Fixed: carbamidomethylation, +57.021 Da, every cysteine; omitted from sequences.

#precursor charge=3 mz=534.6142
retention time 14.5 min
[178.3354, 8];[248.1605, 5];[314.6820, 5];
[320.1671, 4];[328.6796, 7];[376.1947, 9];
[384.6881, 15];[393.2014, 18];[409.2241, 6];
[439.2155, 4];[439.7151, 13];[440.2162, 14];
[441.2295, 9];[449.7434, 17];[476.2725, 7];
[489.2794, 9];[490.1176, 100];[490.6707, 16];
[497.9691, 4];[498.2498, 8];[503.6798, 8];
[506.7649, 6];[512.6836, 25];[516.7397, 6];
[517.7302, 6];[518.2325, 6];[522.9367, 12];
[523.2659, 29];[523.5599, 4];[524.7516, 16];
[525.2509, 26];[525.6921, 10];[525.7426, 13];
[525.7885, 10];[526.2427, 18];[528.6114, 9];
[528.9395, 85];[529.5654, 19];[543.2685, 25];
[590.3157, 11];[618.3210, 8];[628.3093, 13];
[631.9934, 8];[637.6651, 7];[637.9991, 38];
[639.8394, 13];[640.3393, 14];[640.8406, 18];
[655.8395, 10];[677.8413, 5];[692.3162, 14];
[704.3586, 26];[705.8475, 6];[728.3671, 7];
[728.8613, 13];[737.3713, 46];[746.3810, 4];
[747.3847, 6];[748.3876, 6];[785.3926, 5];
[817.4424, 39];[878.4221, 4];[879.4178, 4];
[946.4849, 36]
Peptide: KYNHIELNNEVTK
Match probability: 99%
Theoretical neutral mass: 1600.8209 Da; Precursor error: -0.1 ppm; Backbone bonds with an ion: 11 of 12; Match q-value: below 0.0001; Measured neutral mass: 1600.821 Da; Order taken from the database: N3-H4
Peaks accounted for:
prec-NH3+++	528.94
y12++	737.37
y7	817.44
y8	946.48
y6	704.36
b4	543.27
b6++	393.20
b4-NH3	526.24
b7++	449.74
b6-NH3++	384.69
b10++	628.31
y12-NH3++	728.86
y5	590.32
y11++	655.84
prec-H2O+++	528.61
b7-NH3++	441.23
b8-NH3++	498.25
b5++	328.68
b12++	728.37
y4	476.27
y7++	409.22
b8++	506.76
b11++	677.84
y2	248.16
b6	785.39
b5-NH3++	320.17

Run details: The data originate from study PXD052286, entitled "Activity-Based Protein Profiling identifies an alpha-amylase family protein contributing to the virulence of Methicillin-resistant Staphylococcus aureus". The sample under study is from Staphylococcus aureus. Digestion: trypsin. Instrument: LTQ Orbitrap; fragmentation: CID.